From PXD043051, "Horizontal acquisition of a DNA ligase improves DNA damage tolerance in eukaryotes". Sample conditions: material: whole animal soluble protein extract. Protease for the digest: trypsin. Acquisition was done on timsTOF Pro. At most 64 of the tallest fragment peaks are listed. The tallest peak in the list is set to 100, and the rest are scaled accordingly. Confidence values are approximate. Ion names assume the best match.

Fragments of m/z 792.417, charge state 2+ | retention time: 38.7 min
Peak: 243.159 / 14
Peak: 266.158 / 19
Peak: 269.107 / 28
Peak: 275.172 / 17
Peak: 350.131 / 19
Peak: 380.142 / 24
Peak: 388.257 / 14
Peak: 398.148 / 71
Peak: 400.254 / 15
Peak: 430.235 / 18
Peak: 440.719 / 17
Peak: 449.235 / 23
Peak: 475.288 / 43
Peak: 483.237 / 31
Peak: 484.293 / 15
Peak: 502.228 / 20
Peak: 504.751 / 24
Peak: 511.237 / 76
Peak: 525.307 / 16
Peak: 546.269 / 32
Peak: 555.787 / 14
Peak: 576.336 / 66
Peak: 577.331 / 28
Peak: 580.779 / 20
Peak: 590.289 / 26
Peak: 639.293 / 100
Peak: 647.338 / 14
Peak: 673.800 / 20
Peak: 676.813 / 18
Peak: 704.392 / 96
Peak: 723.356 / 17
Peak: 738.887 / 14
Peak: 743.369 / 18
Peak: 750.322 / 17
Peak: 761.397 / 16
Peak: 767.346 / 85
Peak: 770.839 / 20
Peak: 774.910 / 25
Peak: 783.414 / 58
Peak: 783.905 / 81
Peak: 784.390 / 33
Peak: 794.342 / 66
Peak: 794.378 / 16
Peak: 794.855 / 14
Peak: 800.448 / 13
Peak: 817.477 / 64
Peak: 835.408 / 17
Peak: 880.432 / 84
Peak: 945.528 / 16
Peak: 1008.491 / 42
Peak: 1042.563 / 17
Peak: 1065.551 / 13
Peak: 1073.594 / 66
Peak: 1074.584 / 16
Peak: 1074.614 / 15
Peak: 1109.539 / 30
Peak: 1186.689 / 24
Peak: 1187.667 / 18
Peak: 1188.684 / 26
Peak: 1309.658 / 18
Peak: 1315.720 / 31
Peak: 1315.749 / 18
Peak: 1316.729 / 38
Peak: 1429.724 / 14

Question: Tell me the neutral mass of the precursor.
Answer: 1582.819 Da, where the mass equals 2 times (m/z − 1.00728).

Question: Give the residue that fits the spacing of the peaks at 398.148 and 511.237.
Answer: Observed 113.089, residue mass 113.084, matched to leucine or isoleucine (L/I).

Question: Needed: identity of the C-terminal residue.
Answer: K, lysine.

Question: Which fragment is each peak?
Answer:
275.172  y2 +QK
388.257  y3 +L
475.288  y4 +S
576.336  y5 +T
704.392  y6 +Q
817.477  y7 +L
945.528  y8 +Q
1073.594  y9 +Q
1186.689  y10 +I
1315.720  y11 +E
269.107  b2 +HM
398.148  b3 +E
511.237  b4 +I
639.293  b5 +Q
767.346  b6 +Q
880.432  b7 +L
440.719  b7^2
1008.491  b8 +Q
504.751  b8^2
1109.539  b9 +T
1309.658  b11 +SL
800.448  y7-17
1429.724  y12-17
380.142  b3-18
750.322  b6-17
546.269  b9-18^2
483.237  a4
783.414  p-18^2
783.905  p-17^2
1316.729  y11+i

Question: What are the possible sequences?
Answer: HMEIQQLQTSLQK
P(correct): 99%

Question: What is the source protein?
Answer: non-specific serine/threonine protein kinase (EDS130_LOCUS19620, A0A814NLU8, Adineta ricciae), residues 747 to 759; the same sequence is also encoded elsewhere (other genes: 7).

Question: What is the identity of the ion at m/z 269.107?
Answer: You are looking at b2 at m/z 269.107, which corresponds to the first 2 residues (HM), charge 1+.